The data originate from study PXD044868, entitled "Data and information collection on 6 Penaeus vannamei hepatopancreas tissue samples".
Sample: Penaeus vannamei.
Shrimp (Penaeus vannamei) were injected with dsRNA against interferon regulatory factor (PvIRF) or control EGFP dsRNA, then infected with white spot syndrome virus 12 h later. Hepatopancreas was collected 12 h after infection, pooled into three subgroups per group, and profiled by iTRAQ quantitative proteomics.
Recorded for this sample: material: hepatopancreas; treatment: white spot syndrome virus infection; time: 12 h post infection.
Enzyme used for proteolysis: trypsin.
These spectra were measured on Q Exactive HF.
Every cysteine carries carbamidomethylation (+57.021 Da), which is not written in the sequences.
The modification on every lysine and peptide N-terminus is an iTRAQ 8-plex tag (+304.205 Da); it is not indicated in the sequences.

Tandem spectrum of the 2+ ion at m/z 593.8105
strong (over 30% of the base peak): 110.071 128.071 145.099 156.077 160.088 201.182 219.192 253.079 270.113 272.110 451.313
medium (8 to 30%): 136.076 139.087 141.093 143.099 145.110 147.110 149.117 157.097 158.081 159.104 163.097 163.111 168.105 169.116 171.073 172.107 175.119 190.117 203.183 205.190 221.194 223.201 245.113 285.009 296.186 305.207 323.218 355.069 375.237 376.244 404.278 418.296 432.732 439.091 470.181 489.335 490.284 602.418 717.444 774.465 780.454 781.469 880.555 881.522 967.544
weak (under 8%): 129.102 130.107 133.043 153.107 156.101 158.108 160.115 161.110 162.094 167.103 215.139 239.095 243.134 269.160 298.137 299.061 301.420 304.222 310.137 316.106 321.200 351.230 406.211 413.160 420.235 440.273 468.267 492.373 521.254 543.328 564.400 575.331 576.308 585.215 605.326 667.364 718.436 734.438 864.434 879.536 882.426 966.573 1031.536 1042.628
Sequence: ALIDGPCH, 95%
Precursor error: -4.6 ppm; Intensity explained: 16%; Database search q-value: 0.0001; Source protein: Large ribosomal subunit protein eL14 (C7M84_017296, A0A423SKL5); Observed mass: 1185.606 Da; Order taken from the database: A1-L2
Fragment matches: 156.077 is y1, 316.106 is y2, 413.160 is y3, 470.181 is y4, 489.335 is b2, 602.418 is b3, 717.444 is b4, 774.465 is b5, 110.071 is immonium H, 133.043 is immonium C(cam)